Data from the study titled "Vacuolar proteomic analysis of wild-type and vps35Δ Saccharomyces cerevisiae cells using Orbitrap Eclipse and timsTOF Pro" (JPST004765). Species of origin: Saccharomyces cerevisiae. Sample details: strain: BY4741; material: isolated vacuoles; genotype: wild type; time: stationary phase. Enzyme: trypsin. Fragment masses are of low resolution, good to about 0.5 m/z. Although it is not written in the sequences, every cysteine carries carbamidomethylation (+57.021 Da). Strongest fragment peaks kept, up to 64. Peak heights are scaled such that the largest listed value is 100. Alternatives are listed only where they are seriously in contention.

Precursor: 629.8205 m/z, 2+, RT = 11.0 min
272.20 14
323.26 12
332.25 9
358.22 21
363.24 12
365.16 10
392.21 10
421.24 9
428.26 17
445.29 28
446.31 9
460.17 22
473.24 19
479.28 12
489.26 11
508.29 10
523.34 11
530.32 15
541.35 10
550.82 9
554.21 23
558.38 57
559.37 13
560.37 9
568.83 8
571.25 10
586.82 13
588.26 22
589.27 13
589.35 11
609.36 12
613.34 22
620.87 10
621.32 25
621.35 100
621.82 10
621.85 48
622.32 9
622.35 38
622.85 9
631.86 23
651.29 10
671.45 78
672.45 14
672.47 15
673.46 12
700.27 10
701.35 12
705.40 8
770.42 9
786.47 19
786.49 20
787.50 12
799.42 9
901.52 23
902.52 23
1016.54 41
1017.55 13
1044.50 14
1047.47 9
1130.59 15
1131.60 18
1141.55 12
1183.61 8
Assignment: KNDDDIINGVR
Assignment confidence: firm
Elemental formula: C51H87N17O20; Theoretical neutral mass: 1257.6313 Da; Precursor error: -3.9 ppm; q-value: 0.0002; Protein match: Vacuolar protein 8 (VAC8, P39968); Residues: 504-514; Observed mass: 1257.626 Da; Termini: one end was not made by the enzyme; Residues the ladder does not order: N8-R11
Ion assignments:
272.20 14 none
323.26 12 none
332.25 9 none
358.22 21 b_3
363.24 12 none
365.16 10 none
392.21 10 none
421.24 9 none
428.26 17 y_4-NH3
445.29 28 y_4
446.31 9 y_4 isotope
460.17 22 none
473.24 19 b_4
479.28 12 none
489.26 11 none
508.29 10 none
523.34 11 none
530.32 15 none
541.35 10 y_5-NH3
550.82 9 none
554.21 23 none
558.38 57 y_5
559.37 13 y_5 isotope
560.37 9 none
568.83 8 none
571.25 10 b_5-NH3
586.82 13 none
588.26 22 b_5
589.27 13 none
589.35 11 none
609.36 12 none
613.34 22 none
620.87 10 parent-H2O^2
621.32 25 none
621.35 100 none
621.82 10 none
621.85 48 none
622.32 9 none
622.35 38 none
622.85 9 none
631.86 23 none
651.29 10 none
671.45 78 y_6
672.45 14 y_6 isotope
672.47 15 none
673.46 12 none
700.27 10 none
701.35 12 b_6
705.40 8 none
770.42 9 none
786.47 19 none
786.49 20 y_7
787.50 12 y_7 isotope
799.42 9 none
901.52 23 y_8
902.52 23 none
1016.54 41 y_9
1017.55 13 y_9 isotope
1044.50 14 none
1047.47 9 none
1130.59 15 y_10
1131.60 18 none
1141.55 12 none
1183.61 8 none